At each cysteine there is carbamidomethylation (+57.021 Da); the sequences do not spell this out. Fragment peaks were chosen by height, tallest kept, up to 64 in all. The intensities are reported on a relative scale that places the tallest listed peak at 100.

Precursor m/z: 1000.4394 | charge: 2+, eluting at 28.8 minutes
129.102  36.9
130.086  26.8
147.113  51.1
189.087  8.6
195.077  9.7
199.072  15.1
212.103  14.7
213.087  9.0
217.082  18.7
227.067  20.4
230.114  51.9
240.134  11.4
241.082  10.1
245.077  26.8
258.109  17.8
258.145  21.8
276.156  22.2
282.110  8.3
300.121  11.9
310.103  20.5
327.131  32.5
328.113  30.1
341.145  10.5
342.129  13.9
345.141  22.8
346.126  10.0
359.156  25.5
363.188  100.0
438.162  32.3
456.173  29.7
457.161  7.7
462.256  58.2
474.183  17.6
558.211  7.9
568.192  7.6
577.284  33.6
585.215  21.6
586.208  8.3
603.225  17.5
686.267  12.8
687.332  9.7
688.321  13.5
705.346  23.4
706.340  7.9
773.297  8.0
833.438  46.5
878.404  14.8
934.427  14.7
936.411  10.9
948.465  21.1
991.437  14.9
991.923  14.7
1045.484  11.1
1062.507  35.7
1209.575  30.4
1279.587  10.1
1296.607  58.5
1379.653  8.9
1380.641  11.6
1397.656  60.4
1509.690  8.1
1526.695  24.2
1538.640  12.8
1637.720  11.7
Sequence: EDTQETSFNDKQDVSEK
Match confidence: 99%
Next best: none in contention
Mods: none
Identified fragments:
129.102  36.9 <y1-H2O>
130.086  26.8 <y1-NH3>
147.113  51.1 <y1>
189.087  8.6 <internal-TS>
195.077  9.7 <?>
199.072  15.1 <?>
212.103  14.7 <internal-TQ-H2O>
213.087  9.0 <?>
217.082  18.7 <a2>
227.067  20.4 <b2-H2O>
230.114  51.9 <internal-TQ>
240.134  11.4 <?>
241.082  10.1 <?>
245.077  26.8 <b2>
258.109  17.8 <internal-QE>
258.145  21.8 <y2-H2O>
276.156  22.2 <y2>
282.110  8.3 <?>
300.121  11.9 <?>
310.103  20.5 <?>
327.131  32.5 <internal-DTQ-H2O>
328.113  30.1 <b3-H2O>
341.145  10.5 <internal-TQE-H2O>
342.129  13.9 <?>
345.141  22.8 <internal-DTQ>
346.126  10.0 <b3>
359.156  25.5 <internal-TQE>
363.188  100.0 <y3>
438.162  32.3 <?>
456.173  29.7 <b4-H2O>
457.161  7.7 <b4-NH3>
462.256  58.2 <y4>
474.183  17.6 <b4>
558.211  7.9 <?>
568.192  7.6 <?>
577.284  33.6 <y5>
585.215  21.6 <b5-H2O>
586.208  8.3 <?>
603.225  17.5 <b5>
686.267  12.8 <b6-H2O>
687.332  9.7 <y6-H2O>
688.321  13.5 <y6-NH3>
705.346  23.4 <y6>
706.340  7.9 <?>
773.297  8.0 <b7-H2O>
833.438  46.5 <y7>
878.404  14.8 <y15++>
934.427  14.7 <?>
936.411  10.9 <?>
948.465  21.1 <y8>
991.437  14.9 <precursor-H2O++>
991.923  14.7 <precursor-NH3++>
1045.484  11.1 <y9-NH3>
1062.507  35.7 <y9>
1209.575  30.4 <y10>
1279.587  10.1 <y11-NH3>
1296.607  58.5 <y11>
1379.653  8.9 <y12-H2O>
1380.641  11.6 <y12-NH3>
1397.656  60.4 <y12>
1509.690  8.1 <?>
1526.695  24.2 <y13>
1538.640  12.8 <b13>
1637.720  11.7 <?>

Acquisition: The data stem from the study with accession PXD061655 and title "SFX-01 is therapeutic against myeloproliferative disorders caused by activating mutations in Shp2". The analysed material came from Mus musculus. Sample details: material: CD11b+ myeloid bone marrow cells; genotype: Ptpn11 D61G heterozygous; time: 2 h; medium: serum-free medium; extract: TiO2-enriched phosphopeptides. Proteins were cut into peptides with trypsin. Instrument: Q Exactive.